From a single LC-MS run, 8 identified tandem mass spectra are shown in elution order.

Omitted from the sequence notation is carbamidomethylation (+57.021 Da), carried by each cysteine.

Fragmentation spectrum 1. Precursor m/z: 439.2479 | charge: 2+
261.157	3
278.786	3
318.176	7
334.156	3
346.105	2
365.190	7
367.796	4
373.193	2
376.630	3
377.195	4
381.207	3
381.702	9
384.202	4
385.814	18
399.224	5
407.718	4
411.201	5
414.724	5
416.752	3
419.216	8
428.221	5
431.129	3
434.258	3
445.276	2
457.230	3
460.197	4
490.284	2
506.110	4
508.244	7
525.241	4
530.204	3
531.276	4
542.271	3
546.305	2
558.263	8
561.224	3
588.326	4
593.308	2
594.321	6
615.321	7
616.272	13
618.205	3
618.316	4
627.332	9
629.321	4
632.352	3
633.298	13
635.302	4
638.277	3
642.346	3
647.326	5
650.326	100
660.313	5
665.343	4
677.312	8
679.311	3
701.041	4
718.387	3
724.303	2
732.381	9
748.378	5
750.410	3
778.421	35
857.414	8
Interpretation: VKGFQGNK
Probability: 0.98
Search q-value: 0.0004
Labelled peaks: 261.157 y2+, 318.176 y3+, 593.308 y5+, 650.326 y6+, 778.421 y7+, 633.298 y6-NH3+, 381.207 y7-NH3++

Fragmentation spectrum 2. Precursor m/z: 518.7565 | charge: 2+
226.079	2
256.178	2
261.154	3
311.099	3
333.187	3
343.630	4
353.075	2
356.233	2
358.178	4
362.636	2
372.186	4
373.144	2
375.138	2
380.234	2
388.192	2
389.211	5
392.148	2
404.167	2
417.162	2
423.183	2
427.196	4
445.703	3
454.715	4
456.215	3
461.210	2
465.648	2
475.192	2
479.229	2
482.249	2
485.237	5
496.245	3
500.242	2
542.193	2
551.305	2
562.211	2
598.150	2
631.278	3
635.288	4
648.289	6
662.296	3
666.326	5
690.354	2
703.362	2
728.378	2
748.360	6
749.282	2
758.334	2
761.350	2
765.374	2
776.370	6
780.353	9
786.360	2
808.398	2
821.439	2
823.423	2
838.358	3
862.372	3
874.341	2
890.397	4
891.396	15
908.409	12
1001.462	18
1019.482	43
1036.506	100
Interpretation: KQDFEGANK
Probability: 0.99
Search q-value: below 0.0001
Labelled peaks: 261.154 y2+, 389.211 y4+, 780.353 y7+, 908.409 y8+, 454.715 y8++, 372.186 b3+, 648.289 b5+, 776.370 b7+, 890.397 b8+, 445.703 b8++, 500.242 y5-H2O+, 891.396 y8-NH3+, 631.278 b5-NH3+, 758.334 b7-H2O+, 748.360 a7+, 1036.506 precursor+

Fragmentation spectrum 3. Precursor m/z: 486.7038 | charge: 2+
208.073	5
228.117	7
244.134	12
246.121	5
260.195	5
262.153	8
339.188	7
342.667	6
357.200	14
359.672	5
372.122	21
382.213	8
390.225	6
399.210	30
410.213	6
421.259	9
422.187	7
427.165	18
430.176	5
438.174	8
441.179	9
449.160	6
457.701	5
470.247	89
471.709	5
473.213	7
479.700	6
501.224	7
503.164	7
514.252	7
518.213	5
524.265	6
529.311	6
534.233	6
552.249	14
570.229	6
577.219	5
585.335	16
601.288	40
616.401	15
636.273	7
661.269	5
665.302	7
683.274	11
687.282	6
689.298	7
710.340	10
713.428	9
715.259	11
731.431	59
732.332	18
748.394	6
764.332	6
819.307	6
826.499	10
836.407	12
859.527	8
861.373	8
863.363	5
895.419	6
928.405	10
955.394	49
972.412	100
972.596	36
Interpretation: (pyro)-QEMMAHSR
Probability: 0.99
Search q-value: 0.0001
Labelled peaks: 262.153 y2+, 399.210 y3+, 470.247 y4+, 601.288 y5+, 732.332 y6+, 861.373 y7+, 372.122 b3+, 503.164 b4+, 422.187 y7-H2O++

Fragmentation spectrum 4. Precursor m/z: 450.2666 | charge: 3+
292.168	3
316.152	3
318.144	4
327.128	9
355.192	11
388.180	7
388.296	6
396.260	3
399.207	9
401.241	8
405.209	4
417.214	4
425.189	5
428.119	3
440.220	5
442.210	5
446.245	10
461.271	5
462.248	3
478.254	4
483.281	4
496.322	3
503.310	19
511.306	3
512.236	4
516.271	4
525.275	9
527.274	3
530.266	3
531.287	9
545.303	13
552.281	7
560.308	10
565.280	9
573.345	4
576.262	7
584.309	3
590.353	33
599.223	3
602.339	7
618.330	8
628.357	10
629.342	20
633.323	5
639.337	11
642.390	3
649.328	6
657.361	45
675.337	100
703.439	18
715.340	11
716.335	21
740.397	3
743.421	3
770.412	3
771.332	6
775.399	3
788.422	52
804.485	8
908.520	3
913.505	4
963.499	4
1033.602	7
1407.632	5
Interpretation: KYPGVTISDIKK
Probability: 0.99
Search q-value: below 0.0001
Labelled peaks: 388.296 y3+, 503.310 y4+, 590.353 y5+, 703.439 y6+, 804.485 y7+, 292.168 b2+, 446.245 b4+, 545.303 b5+, 602.339 y11-NH3++, 628.357 b6-H2O+, 316.152 int ISD, 318.144 int YPG, 401.241 int VTIS, 417.214 int YPGV

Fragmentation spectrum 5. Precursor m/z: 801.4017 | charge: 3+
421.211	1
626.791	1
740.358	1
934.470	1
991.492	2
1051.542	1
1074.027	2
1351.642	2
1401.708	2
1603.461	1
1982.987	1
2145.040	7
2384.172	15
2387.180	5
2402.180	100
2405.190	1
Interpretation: EKYNGFYVGGHVGADKYELQK
Probability: 0.90
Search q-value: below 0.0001
Labelled peaks: 1051.542 y9+, 1401.708 y13+, 934.470 y17++, 991.492 y18++, 2145.040 y19+, 421.211 b3+, 626.791 b11++, 1351.642 b12+, 740.358 b14++, 2402.180 precursor+

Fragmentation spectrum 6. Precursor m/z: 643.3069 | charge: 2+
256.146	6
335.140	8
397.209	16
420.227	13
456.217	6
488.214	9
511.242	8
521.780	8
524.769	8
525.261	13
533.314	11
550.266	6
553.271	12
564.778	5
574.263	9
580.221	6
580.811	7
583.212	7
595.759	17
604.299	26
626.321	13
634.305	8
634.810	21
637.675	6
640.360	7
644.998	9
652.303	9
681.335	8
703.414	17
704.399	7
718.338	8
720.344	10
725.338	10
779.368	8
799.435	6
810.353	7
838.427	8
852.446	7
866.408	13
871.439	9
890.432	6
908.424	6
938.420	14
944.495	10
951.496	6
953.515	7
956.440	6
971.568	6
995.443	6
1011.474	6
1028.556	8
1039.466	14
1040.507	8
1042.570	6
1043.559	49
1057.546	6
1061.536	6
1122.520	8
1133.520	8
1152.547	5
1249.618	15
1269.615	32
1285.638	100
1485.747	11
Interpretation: YGNTM(ox)GILSWK
Probability: 0.90
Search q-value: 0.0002
Labelled peaks: 420.227 y3+, 533.314 y4+, 703.414 y6+, 951.496 y8+, 335.140 b3+, 583.212 b5+, 866.408 b8+, 524.769 y9-NH3++, 553.271 y10-NH3++, 634.305 precursor-H2O++, 634.810 precursor-NH3++

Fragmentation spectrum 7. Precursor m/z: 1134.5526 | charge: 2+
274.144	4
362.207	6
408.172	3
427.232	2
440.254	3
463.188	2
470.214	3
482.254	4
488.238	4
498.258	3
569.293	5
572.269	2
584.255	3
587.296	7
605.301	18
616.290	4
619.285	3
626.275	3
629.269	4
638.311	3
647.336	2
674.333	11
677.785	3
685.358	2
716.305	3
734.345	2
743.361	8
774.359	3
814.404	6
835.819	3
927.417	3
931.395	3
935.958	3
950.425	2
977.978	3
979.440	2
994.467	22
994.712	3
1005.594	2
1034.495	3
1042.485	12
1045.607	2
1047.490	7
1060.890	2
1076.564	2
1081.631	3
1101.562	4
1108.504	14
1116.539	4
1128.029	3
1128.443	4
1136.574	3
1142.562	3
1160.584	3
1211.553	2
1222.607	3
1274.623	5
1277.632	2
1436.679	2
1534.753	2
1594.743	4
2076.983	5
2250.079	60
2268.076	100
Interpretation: AIESSVSSANTLNPYEGWTNK
Probability: 0.99
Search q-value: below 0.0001
Labelled peaks: 362.207 y3+, 605.301 y5+, 734.345 y6+, 994.467 y8+, 1108.504 y9+, 1436.679 y12+, 1594.743 y14+, 977.978 y18++, 1042.485 y19++, 488.238 b5+, 587.296 b6+, 674.333 b7+, 1047.490 b11+, 1160.584 b12+, 1274.623 b13+, 1534.753 b15+, 569.293 b6-H2O+, 743.361 b8-H2O+, 814.404 b9-H2O+, 1142.562 b12-H2O+, 2268.076 precursor+

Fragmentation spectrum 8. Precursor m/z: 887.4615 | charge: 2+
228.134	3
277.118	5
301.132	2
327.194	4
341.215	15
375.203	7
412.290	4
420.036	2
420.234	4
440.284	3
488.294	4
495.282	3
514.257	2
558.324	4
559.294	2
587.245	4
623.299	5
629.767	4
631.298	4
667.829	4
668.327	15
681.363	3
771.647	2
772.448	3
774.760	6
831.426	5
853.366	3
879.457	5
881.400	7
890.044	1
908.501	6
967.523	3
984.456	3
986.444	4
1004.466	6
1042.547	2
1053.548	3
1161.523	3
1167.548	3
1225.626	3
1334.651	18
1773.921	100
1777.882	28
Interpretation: LNIVPAYHGEMNFLR
Probability: 0.90
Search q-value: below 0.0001
Labelled peaks: 1334.651 y11+, 667.829 y11++, 228.134 b2+, 341.215 b3+, 440.284 b4+, 908.501 b8+, 1225.626 b11+, 986.444 y8-NH3+, 412.290 a4+, 1773.921 precursor+

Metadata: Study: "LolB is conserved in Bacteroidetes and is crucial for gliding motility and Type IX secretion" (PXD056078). Organism: Flavobacterium johnsoniae. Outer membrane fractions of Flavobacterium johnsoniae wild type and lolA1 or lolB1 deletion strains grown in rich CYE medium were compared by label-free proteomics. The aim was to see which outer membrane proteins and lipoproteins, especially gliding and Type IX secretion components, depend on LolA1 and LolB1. Digestion was done with trypsin. The mass spectrometer was timsTOF Pro.